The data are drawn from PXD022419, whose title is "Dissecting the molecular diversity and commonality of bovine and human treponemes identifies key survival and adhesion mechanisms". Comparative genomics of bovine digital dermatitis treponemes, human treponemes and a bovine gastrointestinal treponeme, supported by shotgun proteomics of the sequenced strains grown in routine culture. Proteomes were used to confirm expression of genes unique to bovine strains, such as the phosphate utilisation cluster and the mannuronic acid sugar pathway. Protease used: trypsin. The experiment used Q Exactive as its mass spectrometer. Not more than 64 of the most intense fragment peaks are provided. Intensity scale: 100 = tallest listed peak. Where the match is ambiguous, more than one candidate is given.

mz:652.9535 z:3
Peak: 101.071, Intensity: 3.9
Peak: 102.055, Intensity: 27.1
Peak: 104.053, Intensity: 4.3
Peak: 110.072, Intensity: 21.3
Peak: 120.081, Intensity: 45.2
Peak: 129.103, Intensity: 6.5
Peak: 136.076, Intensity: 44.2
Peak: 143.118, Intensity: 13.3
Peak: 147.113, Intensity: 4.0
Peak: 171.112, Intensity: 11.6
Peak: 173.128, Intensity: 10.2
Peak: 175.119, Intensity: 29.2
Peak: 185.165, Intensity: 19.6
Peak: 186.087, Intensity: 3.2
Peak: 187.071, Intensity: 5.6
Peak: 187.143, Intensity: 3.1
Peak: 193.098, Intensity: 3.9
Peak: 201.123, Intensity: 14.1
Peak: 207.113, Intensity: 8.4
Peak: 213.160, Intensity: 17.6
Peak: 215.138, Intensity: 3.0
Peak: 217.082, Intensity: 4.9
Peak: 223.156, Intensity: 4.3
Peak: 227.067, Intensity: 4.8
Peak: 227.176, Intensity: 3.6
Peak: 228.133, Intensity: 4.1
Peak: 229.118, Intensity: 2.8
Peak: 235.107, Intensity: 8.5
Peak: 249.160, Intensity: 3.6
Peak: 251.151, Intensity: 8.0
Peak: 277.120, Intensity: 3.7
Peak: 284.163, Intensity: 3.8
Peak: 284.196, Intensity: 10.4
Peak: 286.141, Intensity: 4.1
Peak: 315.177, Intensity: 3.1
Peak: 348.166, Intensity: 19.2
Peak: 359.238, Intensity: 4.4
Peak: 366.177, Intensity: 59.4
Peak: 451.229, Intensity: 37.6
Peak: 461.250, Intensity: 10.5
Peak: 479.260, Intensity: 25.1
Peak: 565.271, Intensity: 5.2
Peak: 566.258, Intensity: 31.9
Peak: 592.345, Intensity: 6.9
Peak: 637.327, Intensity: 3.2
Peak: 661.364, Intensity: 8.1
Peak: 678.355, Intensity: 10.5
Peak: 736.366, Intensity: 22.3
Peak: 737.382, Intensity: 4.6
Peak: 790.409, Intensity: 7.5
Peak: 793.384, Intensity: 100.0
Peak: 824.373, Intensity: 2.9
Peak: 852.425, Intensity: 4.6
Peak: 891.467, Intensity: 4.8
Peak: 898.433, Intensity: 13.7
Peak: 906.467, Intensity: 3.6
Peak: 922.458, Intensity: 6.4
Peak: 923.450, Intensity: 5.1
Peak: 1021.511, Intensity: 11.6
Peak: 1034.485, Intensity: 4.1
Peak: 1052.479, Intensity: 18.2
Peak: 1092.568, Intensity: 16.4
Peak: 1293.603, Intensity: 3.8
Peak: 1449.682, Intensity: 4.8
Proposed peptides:
- AYEQDGYTMGYLENFR, 90%
Chemical formula: C87H121N21O29S | Theoretical neutral mass: 1955.8360 Da | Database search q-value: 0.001 | Protein: Flagellar hook protein FlgE (flgE, S5ZSP0) | Location: 319-334 | Precursor neutral mass: 1955.839 Da | Order not shown by the fragments: A1-Y2, E3-G6, Y7-M9, G10-Y11, E13-F15
Annotation:
Peak: 101.071, Intensity: 3.9 [immonium Q]
Peak: 102.055, Intensity: 27.1 [immonium E]
Peak: 104.053, Intensity: 4.3 [immonium M]
Peak: 110.072, Intensity: 21.3 [unassigned]
Peak: 120.081, Intensity: 45.2 [immonium F]
Peak: 129.103, Intensity: 6.5 [unassigned]
Peak: 136.076, Intensity: 44.2 [immonium Y]
Peak: 143.118, Intensity: 13.3 [unassigned]
Peak: 147.113, Intensity: 4.0 [unassigned]
Peak: 171.112, Intensity: 11.6 [unassigned]
Peak: 173.128, Intensity: 10.2 [unassigned]
Peak: 175.119, Intensity: 29.2 [y1]
Peak: 185.165, Intensity: 19.6 [unassigned]
Peak: 186.087, Intensity: 3.2 [unassigned]
Peak: 187.071, Intensity: 5.6 [unassigned]
Peak: 187.143, Intensity: 3.1 [unassigned]
Peak: 193.098, Intensity: 3.9 [unassigned]
Peak: 201.123, Intensity: 14.1 [unassigned]
Peak: 207.113, Intensity: 8.4 [a2]
Peak: 213.160, Intensity: 17.6 [unassigned]
Peak: 215.138, Intensity: 3.0 [unassigned]
Peak: 217.082, Intensity: 4.9 [unassigned]
Peak: 223.156, Intensity: 4.3 [unassigned]
Peak: 227.067, Intensity: 4.8 [unassigned]
Peak: 227.176, Intensity: 3.6 [unassigned]
Peak: 228.133, Intensity: 4.1 [unassigned]
Peak: 229.118, Intensity: 2.8 [unassigned]
Peak: 235.107, Intensity: 8.5 [b2]
Peak: 249.160, Intensity: 3.6 [unassigned]
Peak: 251.151, Intensity: 8.0 [unassigned]
Peak: 277.120, Intensity: 3.7 [unassigned]
Peak: 284.163, Intensity: 3.8 [unassigned]
Peak: 284.196, Intensity: 10.4 [unassigned]
Peak: 286.141, Intensity: 4.1 [unassigned]
Peak: 315.177, Intensity: 3.1 [unassigned]
Peak: 348.166, Intensity: 19.2 [unassigned]
Peak: 359.238, Intensity: 4.4 [unassigned]
Peak: 366.177, Intensity: 59.4 [unassigned]
Peak: 451.229, Intensity: 37.6 [unassigned]
Peak: 461.250, Intensity: 10.5 [unassigned]
Peak: 479.260, Intensity: 25.1 [unassigned]
Peak: 565.271, Intensity: 5.2 [y4]
Peak: 566.258, Intensity: 31.9 [unassigned]
Peak: 592.345, Intensity: 6.9 [unassigned]
Peak: 637.327, Intensity: 3.2 [unassigned]
Peak: 661.364, Intensity: 8.1 [unassigned]
Peak: 678.355, Intensity: 10.5 [y5]
Peak: 736.366, Intensity: 22.3 [unassigned]
Peak: 737.382, Intensity: 4.6 [unassigned]
Peak: 790.409, Intensity: 7.5 [unassigned]
Peak: 793.384, Intensity: 100.0 [unassigned]
Peak: 824.373, Intensity: 2.9 [unassigned]
Peak: 852.425, Intensity: 4.6 [unassigned]
Peak: 891.467, Intensity: 4.8 [unassigned]
Peak: 898.433, Intensity: 13.7 [y7]
Peak: 906.467, Intensity: 3.6 [unassigned]
Peak: 922.458, Intensity: 6.4 [unassigned]
Peak: 923.450, Intensity: 5.1 [unassigned]
Peak: 1021.511, Intensity: 11.6 [unassigned]
Peak: 1034.485, Intensity: 4.1 [unassigned]
Peak: 1052.479, Intensity: 18.2 [unassigned]
Peak: 1092.568, Intensity: 16.4 [unassigned]
Peak: 1293.603, Intensity: 3.8 [y10]
Peak: 1449.682, Intensity: 4.8 [unassigned]
Another precursor seems to contribute: EVHILSEEDLGGLDFER, charge 3, m/z 653.32; its peaks: 229.12 [b2], 366.18 [b3], 451.23 [y3], 479.26 [b4], 566.26 [y4], 592.35 [b5], 736.37 [y6], 793.38 [y7], 906.47 [y8]